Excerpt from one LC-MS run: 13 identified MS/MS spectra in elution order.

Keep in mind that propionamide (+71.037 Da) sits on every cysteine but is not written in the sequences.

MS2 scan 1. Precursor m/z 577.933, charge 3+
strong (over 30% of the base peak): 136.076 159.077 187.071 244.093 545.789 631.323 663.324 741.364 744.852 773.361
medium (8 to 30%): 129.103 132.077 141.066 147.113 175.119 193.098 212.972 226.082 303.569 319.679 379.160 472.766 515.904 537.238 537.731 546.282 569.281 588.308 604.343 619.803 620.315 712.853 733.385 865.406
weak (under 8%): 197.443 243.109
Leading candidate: DAGYSTEM[Oxidation]KEDSVKR (very high, 99%)
Cleavages seen: 8 of 14
Protein: Mitochondrial enolase superfamily member 1 (ENOSF1, Q2KIA9)
Location: 411-425
Precursor neutral mass: 1730.777 Da
Stretches of unproven order: D1-A2, E7-K9, D11-K14
Annotated peaks: 136.076 is Y immonium, 159.077 is a2+, 175.119 is y1+, 187.071 is b2+, 226.082 is b3-H2O+, 244.093 is b3+, 379.160 is internal AGYS, 569.281 is y9++, 604.343 is y5+, 619.803 is y10++, 631.323 is y11-CH4SO++, 663.324 is y11++, 712.853 is y12-CH4SO++, 733.385 is y6+, 741.364 is y13-CH4SO++, 744.852 is y12++, 773.361 is y13++

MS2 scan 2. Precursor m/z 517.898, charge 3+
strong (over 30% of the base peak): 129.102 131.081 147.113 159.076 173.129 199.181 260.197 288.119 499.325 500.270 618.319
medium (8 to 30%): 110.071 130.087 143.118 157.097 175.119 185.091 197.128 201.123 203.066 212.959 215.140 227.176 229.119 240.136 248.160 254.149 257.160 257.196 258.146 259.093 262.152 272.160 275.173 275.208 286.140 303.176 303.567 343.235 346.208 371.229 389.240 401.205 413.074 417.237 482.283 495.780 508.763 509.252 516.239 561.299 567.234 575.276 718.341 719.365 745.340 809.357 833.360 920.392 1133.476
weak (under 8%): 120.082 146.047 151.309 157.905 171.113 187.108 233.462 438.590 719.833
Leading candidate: SAEIDSDDTGGSAAQK (very high, 99%)
Cleavages seen: 9 of 15
Protein: Kinesin-like protein (KIF5B, A0A3Q1MXL6)
Location: 841-856
Precursor neutral mass: 1550.672 Da
Stretches of unproven order: S1-A2, D5-D8, G11-A13
Annotated peaks: 129.102 is y1-H2O+, 130.087 is y1-NH3+, 131.081 is a2+, 147.113 is y1+, 159.076 is b2+, 257.160 is y2-H2O+, 258.146 is y2-NH3+, 275.173 is y2+, 288.119 is b3+, 346.208 is y3+, 401.205 is b4+, 561.299 is y6+, 567.234 is y12-H2O++, 618.319 is y7+, 719.365 is y8+, 1133.476 is y12-H2O+

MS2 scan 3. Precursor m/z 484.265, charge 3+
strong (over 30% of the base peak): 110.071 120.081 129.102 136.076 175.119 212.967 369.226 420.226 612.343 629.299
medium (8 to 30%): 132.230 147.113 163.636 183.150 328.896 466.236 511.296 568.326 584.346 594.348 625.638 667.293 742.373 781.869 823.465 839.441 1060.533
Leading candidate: RPISGTPLYQYR (high, 90%)
Cleavages seen: 5 of 11
Protein: StAR-related lipid transfer protein 7, mitochondrial (STARD7, A0A3Q1LZP9)
Location: 168-179
Precursor neutral mass: 1449.773 Da
Stretches of unproven order: R1-G5, P7-L8, Q10-Y11
Annotated peaks: 136.076 is Y immonium, 175.119 is y1+, 420.226 is y6++, 466.236 is y3+, 511.296 is b5+, 584.346 is a6+, 612.343 is b6+, 629.299 is y4+, 839.441 is y6+

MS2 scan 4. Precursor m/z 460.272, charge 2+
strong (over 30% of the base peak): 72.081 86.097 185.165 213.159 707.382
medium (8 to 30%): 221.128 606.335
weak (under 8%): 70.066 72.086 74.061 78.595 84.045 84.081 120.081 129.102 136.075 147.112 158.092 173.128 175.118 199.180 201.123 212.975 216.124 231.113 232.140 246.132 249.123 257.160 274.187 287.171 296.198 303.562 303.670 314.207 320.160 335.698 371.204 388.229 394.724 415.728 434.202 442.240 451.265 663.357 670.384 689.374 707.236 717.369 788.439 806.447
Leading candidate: LVTFANVR (very high, 99%)
Cleavages seen: 6 of 7
Protein: Protein transport protein Sec31A (SEC31A, A0AAA9SZZ0)
Location: 404-411
Precursor neutral mass: 918.529 Da
Stretches of unproven order: F4-A5
Annotated peaks: 72.081 is V immonium, 74.061 is T immonium, 86.097 is L/I immonium, 120.081 is F immonium, 158.092 is y1-NH3+, 173.128 is internal VT-CO, 175.118 is y1+, 185.165 is a2+, 201.123 is internal VT, 213.159 is b2+, 221.128 is internal TF-CO, 231.113 is internal TF-H2O, 249.123 is internal TF, 257.160 is y2-NH3+, 274.187 is y2+, 296.198 is b3-H2O+, 303.670 is y5++, 314.207 is b3+, 320.160 is internal TFA, 371.204 is y3-NH3+, 388.229 is y3+, 394.724 is y7-H2O++, 434.202 is internal TFAN, 442.240 is y4-NH3+, 451.265 is prec-H2O++, 606.335 is y5+, 689.374 is y6-H2O+, 707.382 is y6+, 788.439 is y7-H2O+, 806.447 is y7+

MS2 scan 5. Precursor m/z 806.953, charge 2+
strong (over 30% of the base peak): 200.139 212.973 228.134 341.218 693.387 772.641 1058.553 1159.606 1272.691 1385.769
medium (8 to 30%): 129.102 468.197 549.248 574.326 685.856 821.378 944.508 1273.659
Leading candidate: NILLTNEQLEAARK (high, 90%)
Cleavages seen: 6 of 13
Protein: Sideroflexin-1 (SFXN1, Q5E9M8)
Location: 36-49
Precursor neutral mass: 1611.891 Da
Stretches of unproven order: N1-I2, E7-L9, E10-K14
Annotated peaks: 129.102 is y1-H2O+, 200.139 is a2+, 228.134 is b2+, 341.218 is b3+, 574.326 is y5+, 693.387 is y12++, 944.508 is y8+, 1058.553 is y9+, 1159.606 is y10+, 1272.691 is y11+, 1385.769 is y12+

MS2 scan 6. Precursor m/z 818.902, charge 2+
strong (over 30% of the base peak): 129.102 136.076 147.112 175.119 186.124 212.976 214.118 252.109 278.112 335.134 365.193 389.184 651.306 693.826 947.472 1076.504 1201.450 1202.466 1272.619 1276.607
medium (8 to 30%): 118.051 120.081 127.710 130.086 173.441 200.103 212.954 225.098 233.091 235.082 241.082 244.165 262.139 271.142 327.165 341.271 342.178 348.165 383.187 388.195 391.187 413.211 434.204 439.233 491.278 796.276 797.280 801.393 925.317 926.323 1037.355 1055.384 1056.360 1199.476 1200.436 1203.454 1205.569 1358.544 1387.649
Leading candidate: NHLPVPNVDPDTYR (high, 90%)
Cleavages seen: 6 of 13
Protein: Sulfite oxidase, mitochondrial (SUOX, Q3MHX0)
Location: 220-233
Precursor neutral mass: 1635.789 Da
Stretches of unproven order: N1-H2, P4-V5, P6-D9, P10-D11, T12-Y13
Annotated peaks: 136.076 is Y immonium, 175.119 is y1+, 235.082 is b2-NH3+, 252.109 is b2+, 348.165 is b3-NH3+, 365.193 is b3+, 439.233 is y3+, 651.306 is y5+, 1076.504 is y9+, 1272.619 is y11+

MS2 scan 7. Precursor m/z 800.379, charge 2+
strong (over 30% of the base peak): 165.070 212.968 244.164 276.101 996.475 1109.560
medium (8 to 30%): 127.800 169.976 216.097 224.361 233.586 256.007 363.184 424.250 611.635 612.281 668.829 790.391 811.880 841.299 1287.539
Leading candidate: M[Oxidation]QSQIGGEFQSFPK (high, 90%)
Cleavages seen: 4 of 13
Protein: MCART1 protein (MCART1, A5PJY3)
Location: 239-252
Precursor neutral mass: 1598.743 Da
Stretches of unproven order: M1-Q2, S3-Q4, G6-F12, P13-K14
Annotated peaks: 244.164 is y2+, 276.101 is b2+, 996.475 is y9+, 1109.560 is y10+

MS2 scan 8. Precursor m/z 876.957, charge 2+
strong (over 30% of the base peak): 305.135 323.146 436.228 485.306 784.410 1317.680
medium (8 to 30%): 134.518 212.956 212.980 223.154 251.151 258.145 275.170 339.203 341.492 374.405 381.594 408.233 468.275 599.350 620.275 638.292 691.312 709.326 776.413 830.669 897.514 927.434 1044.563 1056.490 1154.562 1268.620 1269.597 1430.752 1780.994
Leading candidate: GQHLSDAFAQVNPLQK (very high, 99%)
Cleavages seen: 10 of 15
Protein: Glutathione S-transferase theta-1 (GSTT1, Q2NL00)
Location: 38-53
Precursor neutral mass: 1751.899 Da
Stretches of unproven order: G1-Q2, S5-D6, Q10-V11, P13-L14, Q15-K16
Annotated peaks: 223.154 is internal HL-CO, 251.151 is internal HL, 258.145 is y2-NH3+, 275.170 is y2+, 305.135 is b3-H2O+, 323.146 is b3+, 339.203 is internal PLQ, 408.233 is a4+, 436.228 is b4+, 468.275 is y4-NH3+, 485.306 is y4+, 599.350 is y5+, 620.275 is b6-H2O+, 638.292 is b6+, 691.312 is b7-H2O+, 709.326 is b7+, 784.410 is y14++, 897.514 is y8+, 927.434 is b9+, 1044.563 is y9+, 1154.562 is b11+, 1268.620 is b12+, 1317.680 is y12+, 1430.752 is y13+

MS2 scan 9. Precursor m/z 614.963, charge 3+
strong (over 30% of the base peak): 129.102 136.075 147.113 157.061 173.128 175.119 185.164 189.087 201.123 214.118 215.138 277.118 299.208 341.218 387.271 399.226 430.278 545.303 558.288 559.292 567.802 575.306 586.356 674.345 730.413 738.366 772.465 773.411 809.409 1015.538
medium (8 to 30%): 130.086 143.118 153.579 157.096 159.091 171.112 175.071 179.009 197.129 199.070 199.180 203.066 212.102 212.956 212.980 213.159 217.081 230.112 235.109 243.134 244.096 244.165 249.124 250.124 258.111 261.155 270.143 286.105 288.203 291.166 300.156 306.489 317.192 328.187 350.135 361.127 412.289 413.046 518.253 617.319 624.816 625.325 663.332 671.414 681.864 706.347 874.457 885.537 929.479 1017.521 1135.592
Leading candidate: DTSITQGPSFAYGELEK (high, 90%)
Cleavages seen: 6 of 16
Protein: Myosin-11 (MYH11, A0A3Q1LWN6)
Location: 207-223
Precursor neutral mass: 1841.867 Da
Stretches of unproven order: D1-T2, S3-T5, Q6-F10, G13-E16
Annotated peaks: 129.102 is y1-H2O+, 130.086 is y1-NH3+, 136.075 is Y immonium, 147.113 is y1+, 189.087 is a2+, 199.070 is b2-H2O+, 217.081 is b2+, 286.105 is b3-H2O+, 518.253 is b5+, 558.288 is y5-NH3+, 575.306 is y5+, 663.332 is y12++, 738.366 is y6+, 809.409 is y7+

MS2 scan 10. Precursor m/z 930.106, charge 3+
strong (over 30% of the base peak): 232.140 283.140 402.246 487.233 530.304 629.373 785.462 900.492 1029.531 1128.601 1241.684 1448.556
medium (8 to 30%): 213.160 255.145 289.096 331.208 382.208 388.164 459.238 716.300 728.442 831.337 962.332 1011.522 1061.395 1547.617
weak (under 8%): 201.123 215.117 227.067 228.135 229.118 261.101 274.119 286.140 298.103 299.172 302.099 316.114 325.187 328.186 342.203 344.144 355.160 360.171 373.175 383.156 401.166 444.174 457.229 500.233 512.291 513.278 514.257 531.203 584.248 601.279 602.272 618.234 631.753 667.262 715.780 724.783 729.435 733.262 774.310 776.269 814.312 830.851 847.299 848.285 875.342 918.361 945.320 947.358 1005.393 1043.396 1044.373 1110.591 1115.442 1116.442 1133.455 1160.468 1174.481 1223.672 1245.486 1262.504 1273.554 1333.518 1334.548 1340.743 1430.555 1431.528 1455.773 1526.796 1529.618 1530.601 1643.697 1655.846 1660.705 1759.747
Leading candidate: GGCVVNDDSSQEADVLVEDGVVQAVGR (very high, 99%)
Cleavages seen: 23 of 26
Protein: Dihydropyrimidinase (DPYS, E1BFN6)
Location: 48-74
Precursor neutral mass: 2787.296 Da
Stretches of unproven order: G1-C3, G26-R27
Annotated peaks: 201.123 is internal VE-CO, 213.160 is internal VL, 215.117 is y2-NH3+, 228.135 is internal VQ, 229.118 is internal VE, 232.140 is y2+, 261.101 is a3+, 286.140 is internal ADV, 289.096 is b3+, 298.103 is internal EAD-H2O, 299.172 is internal VQA, 302.099 is internal EDG, 316.114 is internal EAD, 328.186 is internal DVL, 331.208 is y3+, 342.203 is internal LVE, 344.144 is internal VED, 360.171 is a4+, 388.164 is b4+, 401.166 is internal VEDG, 402.246 is y4+, 444.174 is internal VNDD, 457.229 is internal LVED, 459.238 is a5+, 487.233 is b5+, 513.278 is y5-NH3+, 530.304 is y5+, 584.248 is b6-NH3+, 601.279 is b6+, 629.373 is y6+, 716.300 is b7+, 728.442 is y7+, 785.462 is y8+, 814.312 is b8-NH3+, 831.337 is b8+, 900.492 is y9+, 918.361 is b9+, 1005.393 is b10+, 1011.522 is y10-H2O+, 1029.531 is y10+, 1110.591 is y11-H2O+, 1115.442 is b11-H2O+, 1128.601 is y11+, 1133.455 is b11+, 1223.672 is y12-H2O+, 1241.684 is y12+, 1262.504 is b12+, 1333.518 is b13+, 1340.743 is y13+, 1430.555 is b14-H2O+, 1431.528 is b14-NH3+, 1448.556 is b14+, 1455.773 is y14+, 1526.796 is y15+, 1529.618 is b15-H2O+, 1530.601 is b15-NH3+, 1547.617 is b15+, 1643.697 is b16-NH3+, 1655.846 is y16+, 1660.705 is b16+

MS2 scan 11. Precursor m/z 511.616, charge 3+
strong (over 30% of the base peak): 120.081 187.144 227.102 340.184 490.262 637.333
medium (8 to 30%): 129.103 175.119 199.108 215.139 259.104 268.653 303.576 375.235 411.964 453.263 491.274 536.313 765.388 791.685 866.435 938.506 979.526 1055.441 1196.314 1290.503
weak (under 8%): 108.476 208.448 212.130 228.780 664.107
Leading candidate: TLPELITQFDLSR (very high, 99%)
Cleavages seen: 8 of 12
Protein: Nondiscriminating glutamyl-tRNA synthetase EARS2, mitochondrial (EARS2, G3N260)
Location: 330-342
Precursor neutral mass: 1531.826 Da
Stretches of unproven order: T1-L2, P3-L5, L11-S12
Annotated peaks: 120.081 is F immonium, 175.119 is y1+, 187.144 is a2+, 199.108 is internal PE-CO, 215.139 is b2+, 227.102 is internal PE, 340.184 is internal LPE, 375.235 is y3+, 490.262 is y4+, 536.313 is b5-H2O+, 637.333 is y5+, 765.388 is y6+, 866.435 is y7+, 979.526 is y8+

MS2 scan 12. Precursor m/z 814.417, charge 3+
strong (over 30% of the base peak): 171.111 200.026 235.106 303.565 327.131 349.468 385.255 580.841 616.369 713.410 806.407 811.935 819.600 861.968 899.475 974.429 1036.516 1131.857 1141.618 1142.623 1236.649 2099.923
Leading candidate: ENTFDLVVSSLSLHWVNDLPR (high, 90%)
Cleavages seen: 4 of 20
Precursor neutral mass: 2440.229 Da
Stretches of unproven order: E1-V7, V8-L11, S12-H14, W15-D18, L19-R21
Annotated peaks: 327.131 is b3-H2O+, 385.255 is y3+, 811.935 is y14++, 899.475 is y7+, 1236.649 is y10+

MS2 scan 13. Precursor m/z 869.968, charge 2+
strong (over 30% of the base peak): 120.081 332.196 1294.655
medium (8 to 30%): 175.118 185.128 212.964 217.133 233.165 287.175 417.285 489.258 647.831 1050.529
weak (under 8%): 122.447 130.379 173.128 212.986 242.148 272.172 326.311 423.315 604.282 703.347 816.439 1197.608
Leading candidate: IAFIPFSFLVDQWR (very high, 99%)
Cleavages seen: 10 of 13
Protein: Angiotensin-converting enzyme (ACE, P12820)
Location: 1060-1073
Precursor neutral mass: 1737.921 Da
Stretches of unproven order: I1-A2, S7-F8, Q12-W13
Annotated peaks: 120.081 is F immonium, 175.118 is y1+, 185.128 is b2+, 332.196 is b3+, 489.258 is y3+, 604.282 is y4+, 647.831 is y10++, 703.347 is y5+, 816.439 is y6+, 1050.529 is y8+, 1197.608 is y9+, 1294.655 is y10+

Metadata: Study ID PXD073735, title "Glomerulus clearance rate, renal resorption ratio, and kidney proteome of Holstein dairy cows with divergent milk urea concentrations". The sample was prepared from Bos taurus. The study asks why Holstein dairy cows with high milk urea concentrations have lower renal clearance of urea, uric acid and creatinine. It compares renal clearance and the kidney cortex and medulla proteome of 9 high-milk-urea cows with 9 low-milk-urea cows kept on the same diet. Recorded for this sample: strain: German Holstein; material: kidney cortex and medulla; medium: total mixed ration, 15% crude protein. Proteolysis was carried out with trypsin. Data acquired on Q Exactive HF.